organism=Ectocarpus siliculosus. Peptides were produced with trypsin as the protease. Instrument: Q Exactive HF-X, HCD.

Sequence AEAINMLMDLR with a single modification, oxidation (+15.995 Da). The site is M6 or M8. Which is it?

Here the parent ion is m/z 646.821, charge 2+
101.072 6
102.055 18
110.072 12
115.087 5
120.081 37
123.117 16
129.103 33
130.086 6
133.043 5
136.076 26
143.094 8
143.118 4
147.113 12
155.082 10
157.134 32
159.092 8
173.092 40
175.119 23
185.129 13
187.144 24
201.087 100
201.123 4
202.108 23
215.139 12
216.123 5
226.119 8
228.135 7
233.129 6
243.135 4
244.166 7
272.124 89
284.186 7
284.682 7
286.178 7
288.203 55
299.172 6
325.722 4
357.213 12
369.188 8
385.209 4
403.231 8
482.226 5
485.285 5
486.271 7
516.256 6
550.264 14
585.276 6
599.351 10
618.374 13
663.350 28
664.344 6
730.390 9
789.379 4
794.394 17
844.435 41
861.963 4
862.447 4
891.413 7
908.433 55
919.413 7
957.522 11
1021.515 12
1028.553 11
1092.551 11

On the basis of y4 at 550.264 and y5 at 663.350, the site that fits is M8, not M6. It sits on M8: AEAINMLM(+15.99)DLR.

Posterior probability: 0.99
Explained peaks:
imm(E)	102.055
int AI-CO	157.134
a2	173.092
y1	175.119
int AI	185.129
b2	201.087
int IN	228.135
b3	272.124
y2	288.203
int AIN	299.172
a4	357.213
b4	385.209
y3	403.231
b5-NH3	482.226
y4-CH4SO	486.271
y4	550.264
y5-CH4SO	599.351
y5	663.350
y6-CH4SO	730.390
y6	794.394
y7-CH4SO	844.435
y7-NH3	891.413
y7	908.433
y8-CH4SO	957.522
y8	1021.515
y9-CH4SO	1028.553
y9	1092.551